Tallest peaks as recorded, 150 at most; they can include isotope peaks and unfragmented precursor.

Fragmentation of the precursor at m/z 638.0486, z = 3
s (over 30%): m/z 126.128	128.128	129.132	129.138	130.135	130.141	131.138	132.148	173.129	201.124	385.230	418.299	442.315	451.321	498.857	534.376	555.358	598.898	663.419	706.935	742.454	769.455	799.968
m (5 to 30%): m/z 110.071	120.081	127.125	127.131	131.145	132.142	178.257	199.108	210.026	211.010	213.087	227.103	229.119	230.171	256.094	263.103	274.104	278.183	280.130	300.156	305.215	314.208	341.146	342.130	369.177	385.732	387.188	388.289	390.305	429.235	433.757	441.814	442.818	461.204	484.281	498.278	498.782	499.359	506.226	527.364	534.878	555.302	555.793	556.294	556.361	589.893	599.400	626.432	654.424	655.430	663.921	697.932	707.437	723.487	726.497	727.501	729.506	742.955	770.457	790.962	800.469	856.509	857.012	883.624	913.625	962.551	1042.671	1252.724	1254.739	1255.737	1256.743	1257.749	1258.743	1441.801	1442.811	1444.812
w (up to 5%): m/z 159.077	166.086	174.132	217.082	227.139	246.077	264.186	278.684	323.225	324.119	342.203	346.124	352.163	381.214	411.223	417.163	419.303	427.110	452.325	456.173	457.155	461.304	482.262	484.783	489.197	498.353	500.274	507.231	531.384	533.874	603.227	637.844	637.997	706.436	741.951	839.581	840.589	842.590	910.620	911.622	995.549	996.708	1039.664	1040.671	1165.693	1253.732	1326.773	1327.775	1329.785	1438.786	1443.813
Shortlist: {"SLLDASEEAIK(tmtpro)K(tmtpro)": 0.99}
PTMs: a TMTpro tag on K11 and a TMTpro tag on K12 | Intensity explained: 59% | Backbone bonds with an ion: 10 of 11 | Precursor neutral mass: 1911.124 Da
Peak assignments:
173.13 a2
706.94 y7^2+
201.12 b2
126.13 tag reporter
534.38 y4^2+
442.32 y2^2+
799.97 y9^2+
129.13 tag reporter
130.14 tag reporter
132.15 tag reporter
598.90 y5^2+
129.14 tag reporter
498.86 y3^2+
131.14 tag reporter
451.32 y1
742.45 y8^2+
130.14 tag reporter
663.42 y6^2+
128.13 tag reporter
127.13 tag reporter
131.15 tag reporter
707.44 y7^2+ 13C
132.14 tag reporter
800.47 y9^2+ 13C
127.13 tag reporter
229.12 int(LD)
856.51 y10^2+
305.22 tag ion
599.40 y5^2+ 13C
742.96 y8^2+ 13C
534.88 y4^2+ 13C
499.36 y3^2+ 13C
442.82 y2^2+ 13C
663.92 y6^2+ 13C
429.24 b4
314.21 b3
857.01 y10^2+ 13C
256.09 int(DAS-H2O)
790.96 y9-H2O^2+
883.62 y2
300.16 int(LDA)
697.93 y7-H2O^2+
274.10 int(DAS)
589.89 y5-H2O^2+
387.19 int(LDAS)
417.16 int(ASEE)
174.13 a2 13C
411.22 b4-H2O
342.20 int(LLD)
452.33 y1 13C
482.26 b5-H2O
159.08 int(AS)
217.08 int(SE)
996.71 y3
500.27 b5
346.12 int(SEE)

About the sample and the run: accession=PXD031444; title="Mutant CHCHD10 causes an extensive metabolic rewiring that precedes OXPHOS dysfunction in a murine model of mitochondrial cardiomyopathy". Organism of origin: Mus musculus. Sample conditions: material: heart. enzyme=trypsin. Measured on Orbitrap Fusion Lumos (HCD).